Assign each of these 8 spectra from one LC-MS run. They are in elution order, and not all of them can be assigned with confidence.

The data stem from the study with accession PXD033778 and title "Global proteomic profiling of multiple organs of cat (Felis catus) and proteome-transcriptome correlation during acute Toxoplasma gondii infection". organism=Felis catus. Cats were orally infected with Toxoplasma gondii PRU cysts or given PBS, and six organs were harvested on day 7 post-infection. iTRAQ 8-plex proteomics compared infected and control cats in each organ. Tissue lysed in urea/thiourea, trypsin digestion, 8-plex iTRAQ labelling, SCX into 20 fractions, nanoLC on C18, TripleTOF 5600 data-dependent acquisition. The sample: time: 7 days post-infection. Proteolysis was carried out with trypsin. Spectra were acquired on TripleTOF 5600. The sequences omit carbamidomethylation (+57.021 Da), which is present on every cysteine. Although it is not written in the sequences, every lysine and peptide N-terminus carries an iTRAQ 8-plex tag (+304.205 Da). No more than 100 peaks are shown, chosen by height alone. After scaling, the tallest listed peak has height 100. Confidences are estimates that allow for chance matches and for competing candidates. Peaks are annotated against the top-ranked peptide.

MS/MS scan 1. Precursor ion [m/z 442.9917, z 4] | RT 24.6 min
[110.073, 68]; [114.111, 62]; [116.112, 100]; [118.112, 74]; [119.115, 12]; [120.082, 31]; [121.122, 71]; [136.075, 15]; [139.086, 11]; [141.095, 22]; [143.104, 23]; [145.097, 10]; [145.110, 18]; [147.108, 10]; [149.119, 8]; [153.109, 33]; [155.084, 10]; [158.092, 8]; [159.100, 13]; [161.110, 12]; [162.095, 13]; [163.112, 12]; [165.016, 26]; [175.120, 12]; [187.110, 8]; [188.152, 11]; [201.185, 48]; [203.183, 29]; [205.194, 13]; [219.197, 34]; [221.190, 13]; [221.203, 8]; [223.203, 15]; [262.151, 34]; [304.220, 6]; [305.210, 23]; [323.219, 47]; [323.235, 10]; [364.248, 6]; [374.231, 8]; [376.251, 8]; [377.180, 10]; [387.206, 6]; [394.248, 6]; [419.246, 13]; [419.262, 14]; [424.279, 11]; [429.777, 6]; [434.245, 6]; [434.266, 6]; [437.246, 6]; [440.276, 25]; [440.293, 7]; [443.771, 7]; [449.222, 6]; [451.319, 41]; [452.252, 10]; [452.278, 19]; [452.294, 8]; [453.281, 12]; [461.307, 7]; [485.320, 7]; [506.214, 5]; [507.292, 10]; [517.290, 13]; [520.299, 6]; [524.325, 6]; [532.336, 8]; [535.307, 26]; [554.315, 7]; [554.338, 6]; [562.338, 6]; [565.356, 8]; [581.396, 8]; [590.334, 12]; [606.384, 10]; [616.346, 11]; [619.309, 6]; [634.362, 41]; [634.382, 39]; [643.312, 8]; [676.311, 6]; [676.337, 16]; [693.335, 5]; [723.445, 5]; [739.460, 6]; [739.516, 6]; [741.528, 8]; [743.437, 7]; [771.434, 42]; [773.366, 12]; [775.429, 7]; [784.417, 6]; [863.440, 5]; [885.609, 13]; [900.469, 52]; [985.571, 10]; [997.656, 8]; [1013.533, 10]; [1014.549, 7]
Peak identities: no ion series assigned
Leading candidate: unknown

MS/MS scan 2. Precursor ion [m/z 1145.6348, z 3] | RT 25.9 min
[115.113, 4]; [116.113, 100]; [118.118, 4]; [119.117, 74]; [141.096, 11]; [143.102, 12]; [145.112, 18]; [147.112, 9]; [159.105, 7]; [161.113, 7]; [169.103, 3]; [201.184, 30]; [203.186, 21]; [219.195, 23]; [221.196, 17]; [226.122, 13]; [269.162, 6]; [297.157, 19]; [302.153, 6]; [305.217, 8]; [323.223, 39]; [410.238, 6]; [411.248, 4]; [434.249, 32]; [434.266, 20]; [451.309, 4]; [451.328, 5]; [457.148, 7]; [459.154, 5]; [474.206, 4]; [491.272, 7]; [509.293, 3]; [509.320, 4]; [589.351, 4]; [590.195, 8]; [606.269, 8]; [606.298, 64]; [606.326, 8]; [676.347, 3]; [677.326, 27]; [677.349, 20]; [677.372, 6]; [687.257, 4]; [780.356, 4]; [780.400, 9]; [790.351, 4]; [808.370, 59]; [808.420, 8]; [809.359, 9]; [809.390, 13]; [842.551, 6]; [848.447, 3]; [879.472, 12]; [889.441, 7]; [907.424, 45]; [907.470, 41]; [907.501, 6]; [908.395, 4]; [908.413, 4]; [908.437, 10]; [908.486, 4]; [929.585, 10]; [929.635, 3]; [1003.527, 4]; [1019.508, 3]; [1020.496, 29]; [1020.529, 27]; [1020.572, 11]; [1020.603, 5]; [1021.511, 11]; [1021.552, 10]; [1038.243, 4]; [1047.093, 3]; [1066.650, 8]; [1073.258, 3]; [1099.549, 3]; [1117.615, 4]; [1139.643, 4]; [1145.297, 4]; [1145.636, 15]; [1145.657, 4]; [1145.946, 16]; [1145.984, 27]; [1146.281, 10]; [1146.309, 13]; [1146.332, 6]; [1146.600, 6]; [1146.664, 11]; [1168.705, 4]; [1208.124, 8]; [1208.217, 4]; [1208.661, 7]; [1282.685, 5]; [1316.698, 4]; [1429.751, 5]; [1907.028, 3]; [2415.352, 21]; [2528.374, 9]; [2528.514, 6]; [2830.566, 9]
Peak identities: no ion series assigned
Leading candidate: no reliable match

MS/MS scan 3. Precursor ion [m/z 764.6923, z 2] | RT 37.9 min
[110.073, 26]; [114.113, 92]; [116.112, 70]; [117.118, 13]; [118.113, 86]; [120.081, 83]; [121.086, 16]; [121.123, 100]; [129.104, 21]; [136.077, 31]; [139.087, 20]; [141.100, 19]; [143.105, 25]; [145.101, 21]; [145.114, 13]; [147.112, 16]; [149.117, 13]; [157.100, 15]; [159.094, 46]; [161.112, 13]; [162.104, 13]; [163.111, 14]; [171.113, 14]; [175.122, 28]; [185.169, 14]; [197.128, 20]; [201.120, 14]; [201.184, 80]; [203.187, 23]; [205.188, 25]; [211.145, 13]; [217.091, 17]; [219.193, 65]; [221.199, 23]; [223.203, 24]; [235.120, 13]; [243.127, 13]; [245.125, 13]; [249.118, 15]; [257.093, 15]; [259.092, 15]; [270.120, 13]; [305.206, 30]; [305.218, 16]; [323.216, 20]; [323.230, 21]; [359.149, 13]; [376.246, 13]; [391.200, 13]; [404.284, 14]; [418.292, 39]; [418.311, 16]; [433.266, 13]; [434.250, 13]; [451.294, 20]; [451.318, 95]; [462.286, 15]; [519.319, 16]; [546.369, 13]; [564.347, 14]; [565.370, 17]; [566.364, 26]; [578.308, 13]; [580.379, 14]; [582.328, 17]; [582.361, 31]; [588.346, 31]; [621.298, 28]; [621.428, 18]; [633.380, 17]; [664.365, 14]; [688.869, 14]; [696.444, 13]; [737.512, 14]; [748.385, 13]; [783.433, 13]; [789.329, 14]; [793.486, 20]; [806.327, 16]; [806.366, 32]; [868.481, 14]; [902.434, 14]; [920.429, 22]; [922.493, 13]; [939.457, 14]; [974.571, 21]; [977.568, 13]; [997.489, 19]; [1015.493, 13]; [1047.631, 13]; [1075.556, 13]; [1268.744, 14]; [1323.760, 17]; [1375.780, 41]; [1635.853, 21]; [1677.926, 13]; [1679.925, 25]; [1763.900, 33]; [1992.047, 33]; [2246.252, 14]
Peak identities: no ion series assigned
Leading candidate: no confident match

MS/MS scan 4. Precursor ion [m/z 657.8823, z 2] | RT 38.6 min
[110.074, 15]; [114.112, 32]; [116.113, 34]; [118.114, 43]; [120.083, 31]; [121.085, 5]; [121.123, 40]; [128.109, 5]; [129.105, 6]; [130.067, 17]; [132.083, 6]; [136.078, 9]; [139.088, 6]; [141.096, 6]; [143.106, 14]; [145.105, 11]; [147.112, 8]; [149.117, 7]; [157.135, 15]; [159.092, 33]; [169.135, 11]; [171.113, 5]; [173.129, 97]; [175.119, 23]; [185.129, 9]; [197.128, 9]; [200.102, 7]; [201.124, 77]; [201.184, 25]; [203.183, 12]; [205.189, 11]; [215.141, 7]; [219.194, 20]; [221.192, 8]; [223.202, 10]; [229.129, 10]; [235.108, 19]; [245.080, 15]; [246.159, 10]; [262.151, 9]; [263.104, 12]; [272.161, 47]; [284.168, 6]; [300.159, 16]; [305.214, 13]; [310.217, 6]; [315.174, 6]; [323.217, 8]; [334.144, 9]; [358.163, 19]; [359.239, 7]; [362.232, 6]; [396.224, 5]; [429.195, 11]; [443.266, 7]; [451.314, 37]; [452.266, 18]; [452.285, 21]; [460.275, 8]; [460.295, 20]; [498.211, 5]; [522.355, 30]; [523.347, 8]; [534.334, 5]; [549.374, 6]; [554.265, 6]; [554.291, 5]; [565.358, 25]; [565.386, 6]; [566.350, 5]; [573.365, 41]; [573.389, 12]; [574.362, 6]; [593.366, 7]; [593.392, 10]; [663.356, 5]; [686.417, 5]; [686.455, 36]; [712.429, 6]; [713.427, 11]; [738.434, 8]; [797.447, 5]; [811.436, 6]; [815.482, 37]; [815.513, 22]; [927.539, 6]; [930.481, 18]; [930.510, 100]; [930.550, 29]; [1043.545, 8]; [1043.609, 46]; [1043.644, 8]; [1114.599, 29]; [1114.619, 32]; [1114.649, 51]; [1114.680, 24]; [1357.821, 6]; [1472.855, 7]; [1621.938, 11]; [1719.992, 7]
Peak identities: no ion series assigned
Leading candidate: unidentified

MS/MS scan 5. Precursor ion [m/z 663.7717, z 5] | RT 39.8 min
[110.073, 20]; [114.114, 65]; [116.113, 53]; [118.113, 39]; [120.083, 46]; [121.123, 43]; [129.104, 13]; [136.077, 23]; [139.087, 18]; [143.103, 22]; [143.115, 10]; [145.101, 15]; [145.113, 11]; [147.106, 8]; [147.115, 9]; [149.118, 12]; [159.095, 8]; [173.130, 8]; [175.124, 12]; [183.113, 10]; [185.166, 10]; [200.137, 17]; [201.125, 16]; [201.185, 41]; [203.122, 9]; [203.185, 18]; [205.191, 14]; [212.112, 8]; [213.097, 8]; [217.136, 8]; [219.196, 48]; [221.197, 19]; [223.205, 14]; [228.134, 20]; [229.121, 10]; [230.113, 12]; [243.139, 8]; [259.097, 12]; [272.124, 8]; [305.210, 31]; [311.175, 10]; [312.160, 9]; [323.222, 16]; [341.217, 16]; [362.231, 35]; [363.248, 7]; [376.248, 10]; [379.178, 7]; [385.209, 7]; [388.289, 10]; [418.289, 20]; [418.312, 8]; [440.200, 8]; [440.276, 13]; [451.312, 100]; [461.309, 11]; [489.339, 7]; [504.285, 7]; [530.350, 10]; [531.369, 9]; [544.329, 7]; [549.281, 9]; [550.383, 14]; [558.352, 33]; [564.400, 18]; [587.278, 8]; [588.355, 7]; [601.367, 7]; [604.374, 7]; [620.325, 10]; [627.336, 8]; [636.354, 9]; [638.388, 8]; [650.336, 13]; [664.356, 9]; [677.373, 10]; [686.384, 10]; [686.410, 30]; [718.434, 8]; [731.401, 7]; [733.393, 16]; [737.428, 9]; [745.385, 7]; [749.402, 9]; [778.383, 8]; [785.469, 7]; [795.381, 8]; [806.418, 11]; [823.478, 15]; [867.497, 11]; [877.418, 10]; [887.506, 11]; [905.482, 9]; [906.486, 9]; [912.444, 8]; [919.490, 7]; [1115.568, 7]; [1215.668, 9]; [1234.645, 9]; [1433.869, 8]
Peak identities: 451.312 = y1+ +K, 564.400 = y2+ +L, 823.478 = y5+ +DGS, 362.231 = b1+ +G, 558.352 = b3+ +PV, 686.410 = b4+ +Q, 785.469 = b5+ +V, 305.210 = tag ion, 114.114 = tag reporter, 116.113 = tag reporter, 118.113 = tag reporter
Leading candidate: GPVQVTQVEEDKVMVLMDGSLK - 90%

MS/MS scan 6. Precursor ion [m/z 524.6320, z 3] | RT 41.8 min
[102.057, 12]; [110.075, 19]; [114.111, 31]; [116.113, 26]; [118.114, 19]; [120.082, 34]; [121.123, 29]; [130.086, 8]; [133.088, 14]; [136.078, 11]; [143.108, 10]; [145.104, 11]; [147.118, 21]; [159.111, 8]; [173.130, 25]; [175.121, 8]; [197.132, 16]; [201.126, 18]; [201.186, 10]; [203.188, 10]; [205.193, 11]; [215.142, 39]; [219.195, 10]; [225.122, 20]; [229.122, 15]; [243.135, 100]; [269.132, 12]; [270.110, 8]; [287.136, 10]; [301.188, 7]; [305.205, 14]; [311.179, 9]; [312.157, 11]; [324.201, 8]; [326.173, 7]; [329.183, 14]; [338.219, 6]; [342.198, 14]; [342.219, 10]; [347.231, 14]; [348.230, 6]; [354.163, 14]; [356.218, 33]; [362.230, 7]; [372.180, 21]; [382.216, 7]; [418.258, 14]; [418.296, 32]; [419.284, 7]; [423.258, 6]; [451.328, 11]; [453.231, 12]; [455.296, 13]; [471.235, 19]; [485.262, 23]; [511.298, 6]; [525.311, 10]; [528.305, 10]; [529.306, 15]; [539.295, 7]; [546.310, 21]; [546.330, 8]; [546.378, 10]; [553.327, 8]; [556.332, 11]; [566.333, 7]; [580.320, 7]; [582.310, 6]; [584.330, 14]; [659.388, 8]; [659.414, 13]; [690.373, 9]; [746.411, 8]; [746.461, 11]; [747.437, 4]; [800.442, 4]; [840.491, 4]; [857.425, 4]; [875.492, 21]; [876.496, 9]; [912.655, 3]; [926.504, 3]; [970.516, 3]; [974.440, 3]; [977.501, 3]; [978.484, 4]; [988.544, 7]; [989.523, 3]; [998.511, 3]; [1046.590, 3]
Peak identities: no ion series assigned
Leading candidate: unknown

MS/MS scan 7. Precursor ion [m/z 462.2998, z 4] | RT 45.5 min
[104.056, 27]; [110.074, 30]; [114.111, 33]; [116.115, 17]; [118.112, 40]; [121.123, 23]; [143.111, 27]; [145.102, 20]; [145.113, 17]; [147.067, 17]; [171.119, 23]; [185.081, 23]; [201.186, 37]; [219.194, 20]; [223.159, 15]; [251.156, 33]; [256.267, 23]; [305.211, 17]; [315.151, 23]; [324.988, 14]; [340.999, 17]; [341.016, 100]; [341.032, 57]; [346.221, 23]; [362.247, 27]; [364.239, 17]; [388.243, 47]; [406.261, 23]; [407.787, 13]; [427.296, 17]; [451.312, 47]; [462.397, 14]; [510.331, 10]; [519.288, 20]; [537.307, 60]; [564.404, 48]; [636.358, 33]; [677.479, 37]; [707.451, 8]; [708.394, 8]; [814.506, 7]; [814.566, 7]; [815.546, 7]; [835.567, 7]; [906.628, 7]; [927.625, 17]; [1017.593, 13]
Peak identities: 451.312 = y1+ +K, 564.404 = y2+ +L, 677.479 = y3+ +L, 927.625 = y5+ +LH, 406.261 = b1+ +T, 537.307 = b2+ +M, 636.358 = b3+ +V, 519.288 = b2-H2O+, 110.074 = H immonium, 305.211 = tag ion, 114.111 = tag reporter, 116.115 = tag reporter, 118.112 = tag reporter
Leading candidate: TMVAVILHLLK - 90%

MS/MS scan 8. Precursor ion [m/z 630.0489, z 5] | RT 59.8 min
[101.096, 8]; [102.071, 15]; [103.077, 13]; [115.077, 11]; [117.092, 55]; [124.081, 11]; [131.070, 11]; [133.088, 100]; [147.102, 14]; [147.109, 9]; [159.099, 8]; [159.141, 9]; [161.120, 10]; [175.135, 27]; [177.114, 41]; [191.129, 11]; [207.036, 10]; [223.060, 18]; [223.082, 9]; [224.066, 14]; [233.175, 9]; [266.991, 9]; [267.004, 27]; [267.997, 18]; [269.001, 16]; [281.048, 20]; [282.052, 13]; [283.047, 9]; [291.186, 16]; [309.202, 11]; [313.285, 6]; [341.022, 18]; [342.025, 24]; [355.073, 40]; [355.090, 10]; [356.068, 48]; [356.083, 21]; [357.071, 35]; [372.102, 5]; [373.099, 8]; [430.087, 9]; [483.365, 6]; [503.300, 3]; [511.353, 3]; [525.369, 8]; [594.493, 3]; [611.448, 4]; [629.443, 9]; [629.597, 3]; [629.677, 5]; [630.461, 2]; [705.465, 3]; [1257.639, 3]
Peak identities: no ion series assigned
Leading candidate: not identified